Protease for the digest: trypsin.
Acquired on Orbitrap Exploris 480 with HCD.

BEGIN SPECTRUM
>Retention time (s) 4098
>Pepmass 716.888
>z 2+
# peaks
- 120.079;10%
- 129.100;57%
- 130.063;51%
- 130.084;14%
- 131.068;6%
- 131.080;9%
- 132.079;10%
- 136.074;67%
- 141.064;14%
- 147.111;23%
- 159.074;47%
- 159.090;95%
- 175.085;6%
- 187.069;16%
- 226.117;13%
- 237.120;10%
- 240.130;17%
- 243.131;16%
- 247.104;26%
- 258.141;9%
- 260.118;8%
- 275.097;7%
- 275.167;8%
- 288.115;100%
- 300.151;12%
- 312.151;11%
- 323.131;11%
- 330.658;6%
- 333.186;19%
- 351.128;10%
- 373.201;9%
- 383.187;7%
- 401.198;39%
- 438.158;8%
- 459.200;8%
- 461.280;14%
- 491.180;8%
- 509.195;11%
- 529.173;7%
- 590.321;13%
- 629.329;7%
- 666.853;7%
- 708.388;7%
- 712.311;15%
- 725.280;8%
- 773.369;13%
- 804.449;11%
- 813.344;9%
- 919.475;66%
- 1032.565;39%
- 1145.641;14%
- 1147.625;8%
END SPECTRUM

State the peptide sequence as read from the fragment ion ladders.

Precursor m/z = 716.888, charge = 2+, neutral mass = 1431.761 Da.

Take water plus a proton (19.018) as the start and read the y series from the C-terminus:
y1 147.111: +128.093 = K
y2 333.186: +186.075 = W
y3 461.280: +128.094 = K
y4 590.321: +129.041 = E
y6 804.449: +214.128 = a gap that fits L/I + T (order open)
y7 919.475: +115.026 = D
y8 1032.565: +113.090 = L/I
y9 1145.641: +113.076 = L/I
Beyond the last y ion, up to the whole peptide (MH+): 287.13 = a gap that fits M + R, or T + W (order open)

Take a proton (1.007) as the start and read the b series from the N-terminus:
b2 159.074: +158.067 = a gap that fits A + S, or G + T (order open)
b3 288.115: +129.041 = E
b4 401.198: +113.083 = L/I

Together the steps give [158.067 Da]ELLD[214.128 Da]EKWK, with each open stretch written as its mass. Each L may be isoleucine.

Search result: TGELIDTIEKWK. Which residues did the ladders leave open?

- TG: calculated 158.069, observed 158.067
- TI: calculated 214.132, observed 214.128
Peptide mass: 1431.761 Da (calculated).

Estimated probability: 99%
Peaks accounted for: 147.111 [y1]; 333.186 [y2]; 461.280 [y3]; 590.321 [y4]; 804.449 [y6]; 919.475 [y7]; 1032.565 [y8]; 1145.641 [y9]; 159.074 [b2]; 288.115 [b3]; 401.198 [b4]; 129.100 [y1-H2O]; 130.084 [y1-NH3]; 629.329 [y10-NH3^2+]; 141.064 [b2-H2O]; 383.187 [b4-H2O]; 131.080 [a2]; 260.118 [a3]; 373.201 [a4]; 187.069 [internal-GE]; 240.130 [internal-EK-H2O]; 243.131 [internal-EL]; 258.141 [internal-EK]; 300.151 [internal-GEL]; 459.200 [internal-DTIE]; 159.090 [W immonium]